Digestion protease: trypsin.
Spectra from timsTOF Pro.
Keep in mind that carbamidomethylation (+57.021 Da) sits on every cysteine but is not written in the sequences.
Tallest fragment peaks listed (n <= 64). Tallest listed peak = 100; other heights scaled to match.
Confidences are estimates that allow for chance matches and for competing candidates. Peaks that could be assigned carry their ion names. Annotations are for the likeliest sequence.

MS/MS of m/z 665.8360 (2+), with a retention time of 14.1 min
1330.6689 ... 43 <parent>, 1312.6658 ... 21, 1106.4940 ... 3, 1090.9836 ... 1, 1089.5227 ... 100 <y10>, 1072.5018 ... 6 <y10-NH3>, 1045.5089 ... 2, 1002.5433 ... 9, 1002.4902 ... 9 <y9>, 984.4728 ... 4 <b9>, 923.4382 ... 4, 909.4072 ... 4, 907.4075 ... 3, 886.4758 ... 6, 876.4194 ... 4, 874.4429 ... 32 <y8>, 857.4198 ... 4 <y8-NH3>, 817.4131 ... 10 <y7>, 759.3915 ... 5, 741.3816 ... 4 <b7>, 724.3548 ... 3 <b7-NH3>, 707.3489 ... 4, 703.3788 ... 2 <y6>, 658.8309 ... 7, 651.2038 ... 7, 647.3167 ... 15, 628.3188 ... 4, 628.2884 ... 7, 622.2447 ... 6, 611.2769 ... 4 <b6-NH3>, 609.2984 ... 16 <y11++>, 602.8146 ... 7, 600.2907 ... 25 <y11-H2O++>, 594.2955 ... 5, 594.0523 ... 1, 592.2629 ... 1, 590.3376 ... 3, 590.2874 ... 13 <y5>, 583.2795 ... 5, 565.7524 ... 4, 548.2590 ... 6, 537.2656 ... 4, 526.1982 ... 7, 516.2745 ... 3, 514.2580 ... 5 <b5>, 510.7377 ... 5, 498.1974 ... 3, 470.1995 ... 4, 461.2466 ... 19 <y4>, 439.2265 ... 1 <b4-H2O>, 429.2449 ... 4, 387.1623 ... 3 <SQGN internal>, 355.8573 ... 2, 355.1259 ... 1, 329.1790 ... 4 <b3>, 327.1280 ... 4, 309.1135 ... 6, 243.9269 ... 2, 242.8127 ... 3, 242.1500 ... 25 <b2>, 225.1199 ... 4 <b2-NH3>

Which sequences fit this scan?
IQSQGNIENATR
ID confidence: 0.99

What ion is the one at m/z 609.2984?
The signal at m/z 609.2984 is annotated y11++: the last 11 residues (QSQGNIENATR), charge 2+.

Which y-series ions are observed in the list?
y4, y5, y6, y7, y8, y9, y10 and y11.

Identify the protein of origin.
Outer membrane protein-like protein (Fjoh_3070, A5FFD1), residues 111 to 122.